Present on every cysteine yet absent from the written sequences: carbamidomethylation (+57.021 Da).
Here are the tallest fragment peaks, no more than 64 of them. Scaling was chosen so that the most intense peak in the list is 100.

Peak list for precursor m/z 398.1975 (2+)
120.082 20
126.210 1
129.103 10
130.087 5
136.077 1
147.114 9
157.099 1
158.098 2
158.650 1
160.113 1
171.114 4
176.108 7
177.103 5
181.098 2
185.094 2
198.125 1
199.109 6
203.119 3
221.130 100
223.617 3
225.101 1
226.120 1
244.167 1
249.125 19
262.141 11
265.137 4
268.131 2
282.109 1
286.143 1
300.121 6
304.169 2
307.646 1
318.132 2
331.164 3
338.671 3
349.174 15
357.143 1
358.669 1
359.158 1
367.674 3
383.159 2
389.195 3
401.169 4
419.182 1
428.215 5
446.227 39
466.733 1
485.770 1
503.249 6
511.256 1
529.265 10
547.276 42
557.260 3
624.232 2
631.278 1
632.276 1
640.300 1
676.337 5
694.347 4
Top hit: TFTPSDK, 99%
Mods: none | Molecular formula: C35H54N8O13 | Calculated mass: 794.3810 Da | Error: -0.7 ppm | Matched intensity: 86% | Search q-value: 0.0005 | Source protein: ubiquitinyl hydrolase 1 (LOC113501340, A0A7E5WC24) | Position in protein: 316-322 | Observed mass: 794.380 Da | Order not fixed by the main ion series: none
Annotation: 147.114 y1; 262.141 y2; 349.174 y3; 446.227 y4; 223.617 y4++; 547.276 y5; 694.347 y6; 249.125 b2; 129.103 y1-H2O; 130.087 y1-NH3; 331.164 y3-H2O; 428.215 y4-H2O; 529.265 y5-H2O; 265.137 y5-H2O++; 676.337 y6-H2O; 338.671 y6-H2O++; 631.278 b6-H2O; 221.130 a2; 389.195 precursor-H2O++; 157.099 internal PS-CO; 171.114 internal TP-CO; 181.098 internal TP-H2O; 185.094 internal PS; 199.109 internal TP; 268.131 internal TPS-H2O; 282.109 internal PSD-H2O; 286.143 internal TPS; 300.121 internal PSD; 401.169 internal TPSD; 120.082 imm F

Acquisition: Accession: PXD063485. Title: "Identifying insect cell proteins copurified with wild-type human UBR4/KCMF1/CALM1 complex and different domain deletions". Species of origin: Trichoplusia ni. Proteolysis was carried out with trypsin. Acquisition: HCD on Orbitrap Exploris 480.